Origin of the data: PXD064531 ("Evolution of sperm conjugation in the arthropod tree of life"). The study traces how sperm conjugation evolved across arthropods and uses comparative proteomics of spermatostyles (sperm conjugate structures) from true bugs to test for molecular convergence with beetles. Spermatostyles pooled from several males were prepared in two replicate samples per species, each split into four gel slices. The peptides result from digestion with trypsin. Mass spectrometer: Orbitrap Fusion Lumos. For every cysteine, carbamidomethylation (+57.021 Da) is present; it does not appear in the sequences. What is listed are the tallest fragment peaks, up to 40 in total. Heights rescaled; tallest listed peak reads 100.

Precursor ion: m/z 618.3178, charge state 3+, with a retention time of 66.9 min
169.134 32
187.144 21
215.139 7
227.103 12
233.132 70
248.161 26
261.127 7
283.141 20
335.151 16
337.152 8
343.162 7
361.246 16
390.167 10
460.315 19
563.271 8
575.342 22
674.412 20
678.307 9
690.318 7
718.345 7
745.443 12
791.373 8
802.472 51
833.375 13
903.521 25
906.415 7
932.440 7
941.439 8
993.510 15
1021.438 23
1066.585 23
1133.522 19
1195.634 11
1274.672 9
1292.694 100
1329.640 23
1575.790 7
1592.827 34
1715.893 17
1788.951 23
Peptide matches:
- M[+15.9949]IN[+0.9840]GKPEYTGAVDVLTK - highly likely, 85%
Calculated monoisotopic mass: 1851.9288 Da | Precursor mass error: +1.5 ppm | Explained intensity: 55% | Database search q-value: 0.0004 | Source protein: Mitochondrial 2-oxoglutarate/malate carrier protein (g.40966, A0A1B6FLT0) | Measured neutral mass: 1851.932 Da | Residues whose order the peaks leave open: M1-I2, N3-P6, T16-K17
Interpreted peaks: y2 (248.161) | y3 (361.246) | y4 (460.315) | y5 (575.342) | y6 (674.412) | y7 (745.443) | y8 (802.472) | y9 (903.521) | y10 (1066.585) | y11 (1195.634) | y15 (1592.827) | b2 (261.127) | y12-H2O (1274.672) | y15-NH3 (1575.790) | b13-CH4SO (1329.640) | a2 (233.132) | LT-CO internal (187.144) | LT internal (215.139) | PE internal (227.103) | GAVD internal (343.162) | PEY internal (390.167)